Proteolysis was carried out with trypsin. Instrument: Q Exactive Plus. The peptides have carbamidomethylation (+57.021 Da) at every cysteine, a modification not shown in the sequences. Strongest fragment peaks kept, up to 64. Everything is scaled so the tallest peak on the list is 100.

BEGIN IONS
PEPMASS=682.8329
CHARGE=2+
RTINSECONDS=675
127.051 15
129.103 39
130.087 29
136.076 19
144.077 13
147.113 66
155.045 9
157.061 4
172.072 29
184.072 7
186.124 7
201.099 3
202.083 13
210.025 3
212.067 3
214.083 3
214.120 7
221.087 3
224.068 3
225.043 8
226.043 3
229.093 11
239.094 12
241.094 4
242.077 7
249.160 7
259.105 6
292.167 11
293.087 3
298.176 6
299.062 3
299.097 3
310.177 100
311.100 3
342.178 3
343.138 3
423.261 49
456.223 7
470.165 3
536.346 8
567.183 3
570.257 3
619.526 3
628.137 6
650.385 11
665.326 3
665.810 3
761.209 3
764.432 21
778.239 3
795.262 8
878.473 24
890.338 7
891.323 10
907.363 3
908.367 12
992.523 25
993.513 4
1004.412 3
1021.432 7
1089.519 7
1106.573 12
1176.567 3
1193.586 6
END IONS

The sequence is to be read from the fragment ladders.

Precursor m/z 682.8329, charge 2+, neutral mass 1363.651 Da.

y series | from C-terminus | start H2O + H+ (19.018):
y1 147.113: +128.095 = K
y2 310.177: +163.064 = Y
y3 423.261: +113.084 = L/I
y4 536.346: +113.085 = L/I
y5 650.385: +114.039 = N
y6 764.432: +114.047 = N
y7 878.473: +114.041 = N
y8 992.523: +114.050 = N
y10 1193.586: +201.063 = a gap consistent with N + S
Intact peptide (MH+) less the final y ion: 171.07 = a gap consistent with G + N

b ladder (N-terminus first), start = proton (1.007):
b2 172.072: +171.065 = a gap consistent with G + N
b3 259.105: +87.033 = S

b 259.105 plus y 992.523 differs from the neutral mass plus two protons by 114.04 = N

These steps get as far as [171.065]SNNNNNLLYK, leaving the gaps open. Read L as L or I.

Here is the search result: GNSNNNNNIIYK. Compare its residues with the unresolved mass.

GN weighs 171.064, for the gap of 171.065.
Whole peptide: calculated 1363.648 Da, measured 1363.651.

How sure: very strong, 99%
Marked peaks: 147.113 = y1; 310.177 = y2; 423.261 = y3; 536.346 = y4; 650.385 = y5; 764.432 = y6; 878.473 = y7; 992.523 = y8; 1193.586 = y10; 172.072 = b2; 259.105 = b3; 129.103 = y1-H2O; 130.087 = y1-NH3; 292.167 = y2-H2O; 1176.567 = y10-NH3; 155.045 = b2-NH3; 241.094 = b3-H2O; 242.077 = b3-NH3; 470.165 = b5-NH3; 144.077 = a2; 184.072 = int. NS-H2O; 201.099 = int. NN-CO; 202.083 = int. NS; 229.093 = int. NN; 342.178 = int. NNI; 343.138 = int. NNN; 456.223 = int. NNNI; 136.076 = Imm-Y